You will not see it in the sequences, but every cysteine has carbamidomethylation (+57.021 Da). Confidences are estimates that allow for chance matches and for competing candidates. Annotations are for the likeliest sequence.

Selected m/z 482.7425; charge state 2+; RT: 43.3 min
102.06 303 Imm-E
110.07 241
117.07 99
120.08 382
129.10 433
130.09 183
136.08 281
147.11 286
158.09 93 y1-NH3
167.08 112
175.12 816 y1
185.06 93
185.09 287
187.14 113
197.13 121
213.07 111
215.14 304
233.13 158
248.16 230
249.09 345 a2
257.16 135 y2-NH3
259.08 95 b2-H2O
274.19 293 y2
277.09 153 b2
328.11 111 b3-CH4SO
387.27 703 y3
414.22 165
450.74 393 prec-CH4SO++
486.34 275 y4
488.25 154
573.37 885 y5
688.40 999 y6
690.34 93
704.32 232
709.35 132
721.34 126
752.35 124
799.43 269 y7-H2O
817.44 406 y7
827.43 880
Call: M(+15.99)EDSVLVR
Conf.: 99%
Modified residues: oxidation on M1
Precursor error: +0.9 ppm
Share of listed intensity explained: 54%
Bond coverage: 7 of 7
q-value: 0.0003
Source protein: T-complex protein 1 subunit epsilon (101743807, A0A8R1WPM8)
Residues: 220-227
Observed mass: 963.470 Da

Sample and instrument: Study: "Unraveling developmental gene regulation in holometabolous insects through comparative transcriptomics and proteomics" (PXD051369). This one is from Bombyx mori. Peptides were generated by digestion with trypsin. Tandem mass spectra were obtained on Orbitrap Exploris 480 by means of HCD fragmentation.